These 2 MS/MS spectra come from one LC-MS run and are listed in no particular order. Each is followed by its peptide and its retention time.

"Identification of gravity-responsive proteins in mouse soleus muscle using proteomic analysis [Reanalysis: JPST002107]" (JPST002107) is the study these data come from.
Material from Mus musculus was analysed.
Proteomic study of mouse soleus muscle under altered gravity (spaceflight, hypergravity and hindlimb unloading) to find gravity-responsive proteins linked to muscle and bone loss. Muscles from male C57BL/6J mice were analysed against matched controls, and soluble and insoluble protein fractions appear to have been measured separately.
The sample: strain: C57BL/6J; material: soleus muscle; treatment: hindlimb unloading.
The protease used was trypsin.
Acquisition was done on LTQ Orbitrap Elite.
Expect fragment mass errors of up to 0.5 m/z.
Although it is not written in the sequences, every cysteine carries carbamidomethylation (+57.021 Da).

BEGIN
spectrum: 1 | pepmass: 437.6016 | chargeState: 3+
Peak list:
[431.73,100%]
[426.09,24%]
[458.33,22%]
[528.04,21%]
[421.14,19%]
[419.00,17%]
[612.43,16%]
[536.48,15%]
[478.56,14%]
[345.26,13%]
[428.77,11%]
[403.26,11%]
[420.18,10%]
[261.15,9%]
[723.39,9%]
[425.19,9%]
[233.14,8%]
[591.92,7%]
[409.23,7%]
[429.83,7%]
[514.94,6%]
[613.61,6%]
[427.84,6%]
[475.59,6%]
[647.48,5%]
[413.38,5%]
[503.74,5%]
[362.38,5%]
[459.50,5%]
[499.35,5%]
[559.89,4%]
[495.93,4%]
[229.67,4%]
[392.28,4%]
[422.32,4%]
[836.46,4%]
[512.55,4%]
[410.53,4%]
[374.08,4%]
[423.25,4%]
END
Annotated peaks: 345.26 y3 +GLR | 458.33 y4 +L | 229.67 y4^2+ | 421.14 y7^2+ +RLL | 478.56 y8^2+ +D | 528.04 y9^2+ +V | 591.92 y10^2+ +Q | 512.55 b9^2+ | 723.39 b6-NH3 | 431.73 prec-H2O^3+ | 459.50 y4 M+1
Peptide call: QQVDRLLLGLR, very strong, 99%
tR = 60.1 min

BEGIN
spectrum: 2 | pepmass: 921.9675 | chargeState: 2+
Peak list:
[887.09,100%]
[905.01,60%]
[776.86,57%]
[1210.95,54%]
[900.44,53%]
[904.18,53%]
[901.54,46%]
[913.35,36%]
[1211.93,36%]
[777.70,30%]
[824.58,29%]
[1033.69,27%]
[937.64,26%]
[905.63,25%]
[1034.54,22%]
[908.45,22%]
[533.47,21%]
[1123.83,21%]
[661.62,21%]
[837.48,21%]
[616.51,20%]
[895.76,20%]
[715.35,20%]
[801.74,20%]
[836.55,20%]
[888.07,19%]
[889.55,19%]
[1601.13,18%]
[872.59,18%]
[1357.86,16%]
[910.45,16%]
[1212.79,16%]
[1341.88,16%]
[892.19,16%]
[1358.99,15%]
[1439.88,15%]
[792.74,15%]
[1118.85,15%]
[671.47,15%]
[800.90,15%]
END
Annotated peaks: 533.47 y5 | 661.62 y6 +K | 824.58 y7 +Y | 937.64 y8 +L | 1123.83 y10 +SV | 1210.95 y11 +S | 1357.86 y12 +F | 1601.13 y14 +EN | 1439.88 b12 | 616.51 b5-NH3 | 889.55 b8-NH3 | 913.35 prec-H2O^2+ | 1211.93 y11 M+1 | 1358.99 y12 M+1
Peptide call: NQENFSSVLYKESLGK, very strong, 99%
tR = 58.8 min